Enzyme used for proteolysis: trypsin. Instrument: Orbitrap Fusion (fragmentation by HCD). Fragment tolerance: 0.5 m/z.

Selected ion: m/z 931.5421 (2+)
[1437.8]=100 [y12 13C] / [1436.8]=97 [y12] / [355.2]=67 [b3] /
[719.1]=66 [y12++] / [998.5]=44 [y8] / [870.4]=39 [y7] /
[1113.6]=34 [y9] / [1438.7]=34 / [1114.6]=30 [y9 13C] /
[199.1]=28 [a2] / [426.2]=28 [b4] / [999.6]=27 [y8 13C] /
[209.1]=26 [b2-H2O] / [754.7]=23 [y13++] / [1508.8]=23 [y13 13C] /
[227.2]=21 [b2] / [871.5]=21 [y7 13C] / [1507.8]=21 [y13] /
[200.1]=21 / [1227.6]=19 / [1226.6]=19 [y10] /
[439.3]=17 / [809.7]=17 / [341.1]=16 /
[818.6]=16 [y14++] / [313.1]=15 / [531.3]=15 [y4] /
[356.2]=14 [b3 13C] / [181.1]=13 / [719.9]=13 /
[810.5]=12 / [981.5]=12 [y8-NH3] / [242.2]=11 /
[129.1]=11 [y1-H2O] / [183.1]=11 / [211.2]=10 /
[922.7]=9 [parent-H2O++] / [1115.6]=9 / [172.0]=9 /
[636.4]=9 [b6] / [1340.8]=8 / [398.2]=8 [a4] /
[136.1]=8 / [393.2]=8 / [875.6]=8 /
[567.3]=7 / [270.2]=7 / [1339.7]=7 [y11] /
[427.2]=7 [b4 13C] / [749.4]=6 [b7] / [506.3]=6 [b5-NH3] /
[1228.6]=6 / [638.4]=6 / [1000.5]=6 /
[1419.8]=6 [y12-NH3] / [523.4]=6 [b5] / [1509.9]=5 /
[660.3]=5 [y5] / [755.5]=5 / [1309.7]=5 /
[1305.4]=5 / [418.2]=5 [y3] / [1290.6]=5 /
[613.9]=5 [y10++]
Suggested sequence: LLQAPLIDQPLELRDK, 0.99
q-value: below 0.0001
Neutral mass: 1861.070 Da